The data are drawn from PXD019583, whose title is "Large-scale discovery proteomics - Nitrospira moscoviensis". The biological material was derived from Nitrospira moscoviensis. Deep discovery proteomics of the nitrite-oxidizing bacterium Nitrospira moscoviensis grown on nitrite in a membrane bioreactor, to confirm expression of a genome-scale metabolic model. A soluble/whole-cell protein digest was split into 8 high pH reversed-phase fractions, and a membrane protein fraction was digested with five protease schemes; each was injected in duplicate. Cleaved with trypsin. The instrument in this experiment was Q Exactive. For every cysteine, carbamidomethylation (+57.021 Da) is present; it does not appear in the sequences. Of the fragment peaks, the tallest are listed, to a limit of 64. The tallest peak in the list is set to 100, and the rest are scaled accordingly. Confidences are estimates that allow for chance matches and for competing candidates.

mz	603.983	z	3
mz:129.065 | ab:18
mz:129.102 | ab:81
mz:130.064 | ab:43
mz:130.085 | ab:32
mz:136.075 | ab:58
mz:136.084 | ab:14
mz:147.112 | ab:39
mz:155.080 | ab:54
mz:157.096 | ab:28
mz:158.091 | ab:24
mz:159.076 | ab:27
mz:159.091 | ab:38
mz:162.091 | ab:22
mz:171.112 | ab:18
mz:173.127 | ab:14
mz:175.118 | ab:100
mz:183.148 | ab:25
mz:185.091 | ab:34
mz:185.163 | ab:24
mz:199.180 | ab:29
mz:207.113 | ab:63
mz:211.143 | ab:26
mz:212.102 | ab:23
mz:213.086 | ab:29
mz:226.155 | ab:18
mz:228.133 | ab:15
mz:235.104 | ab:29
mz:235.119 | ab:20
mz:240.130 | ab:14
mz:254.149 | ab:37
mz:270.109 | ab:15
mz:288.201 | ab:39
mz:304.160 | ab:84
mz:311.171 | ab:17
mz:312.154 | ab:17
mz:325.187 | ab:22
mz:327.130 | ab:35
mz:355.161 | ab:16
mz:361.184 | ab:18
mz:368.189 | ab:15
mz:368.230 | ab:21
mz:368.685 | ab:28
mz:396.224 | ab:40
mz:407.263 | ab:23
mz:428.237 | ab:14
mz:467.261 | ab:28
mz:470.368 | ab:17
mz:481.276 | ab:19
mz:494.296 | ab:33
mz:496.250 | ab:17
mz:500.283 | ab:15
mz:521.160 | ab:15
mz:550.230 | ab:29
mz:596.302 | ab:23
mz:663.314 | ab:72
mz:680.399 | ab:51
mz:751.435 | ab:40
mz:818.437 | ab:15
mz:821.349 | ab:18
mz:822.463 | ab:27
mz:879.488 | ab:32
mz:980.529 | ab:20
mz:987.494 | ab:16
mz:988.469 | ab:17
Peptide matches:
1) FSPGVAAAETGAASVSFIK, probability 99%
Calculated monoisotopic mass: 1808.9309 Da | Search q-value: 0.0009 | Species: Nitrospira moscoviensis
Assigned peaks: 129.102 [y1-H2O], 130.085 [y1-NH3], 147.112 [y1], 207.113 [a2], 228.133 [int GVA], 235.104 [b2], 254.149 [int PGV], 304.160 [a3], 325.187 [int PGVA], 396.224 [int PGVAA], 407.263 [y3], 467.261 [int PGVAAA], 494.296 [y4], 680.399 [y6], 751.435 [y7], 822.463 [y8], 879.488 [y9], 980.529 [y10], 988.469 [b11]